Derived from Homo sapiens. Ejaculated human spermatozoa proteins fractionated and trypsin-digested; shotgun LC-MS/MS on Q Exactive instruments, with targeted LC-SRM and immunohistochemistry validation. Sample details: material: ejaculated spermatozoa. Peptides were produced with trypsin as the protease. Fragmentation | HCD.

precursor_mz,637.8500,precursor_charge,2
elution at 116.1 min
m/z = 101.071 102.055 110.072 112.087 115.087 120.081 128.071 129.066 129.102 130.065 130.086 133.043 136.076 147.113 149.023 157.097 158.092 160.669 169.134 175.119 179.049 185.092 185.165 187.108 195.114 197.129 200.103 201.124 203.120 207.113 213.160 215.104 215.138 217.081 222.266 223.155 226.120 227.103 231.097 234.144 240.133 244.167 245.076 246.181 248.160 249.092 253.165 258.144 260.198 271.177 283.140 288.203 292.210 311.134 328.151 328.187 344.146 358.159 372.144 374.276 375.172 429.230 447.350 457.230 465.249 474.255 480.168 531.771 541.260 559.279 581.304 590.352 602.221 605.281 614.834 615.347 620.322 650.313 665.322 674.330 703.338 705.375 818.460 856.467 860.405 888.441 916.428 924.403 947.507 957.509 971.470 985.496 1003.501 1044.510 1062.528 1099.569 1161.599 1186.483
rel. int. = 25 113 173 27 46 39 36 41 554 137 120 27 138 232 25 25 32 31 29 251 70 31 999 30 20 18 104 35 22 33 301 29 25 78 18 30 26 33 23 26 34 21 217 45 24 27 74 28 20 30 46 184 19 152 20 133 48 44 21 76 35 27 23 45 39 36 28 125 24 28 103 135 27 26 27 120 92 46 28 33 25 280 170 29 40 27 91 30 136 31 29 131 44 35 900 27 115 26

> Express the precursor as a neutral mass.
That works out to 1273.685 Da: (m/z − 1.00728) × 2.

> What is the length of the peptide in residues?
11 amino acid residues.

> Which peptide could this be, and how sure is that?
- IVDEIDSEKVK (prob. 0.90)

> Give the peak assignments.
* 102.055 = immonium E
* 129.102 = y1-H2O
* 130.086 = y1-NH3
* 147.113 = y1
* 185.165 = a2
* 187.108 = int(VD-CO)
* 213.160 = b2
* 215.104 = int(VD)
* 217.081 = int(SE)
* 240.133 = int(EK-H2O)
* 245.076 = int(DE)
* 246.181 = y2
* 258.144 = int(EK)
* 328.187 = b3
* 344.146 = int(VDE)
* 358.159 = int(DEI)
* 374.276 = y3
* 457.230 = b4
* 465.249 = y8-H2O++
* 474.255 = y8++
* 531.771 = y9++
* 581.304 = y10++
* 590.352 = y5
* 705.375 = y6
* 818.460 = y7
* 947.507 = y8
* 1044.510 = y9-H2O
* 1062.528 = y9
* 1161.599 = y10

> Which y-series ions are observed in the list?
y1, y2, y3, y5, y6, y7, y8, y9 and y10.

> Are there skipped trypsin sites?
Uncut after K9; total 1.

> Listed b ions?
b2, b3 and b4.

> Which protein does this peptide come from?
Dynein axonemal heavy chain 8 (DNAH8, Q96JB1), residues 3133 to 3143.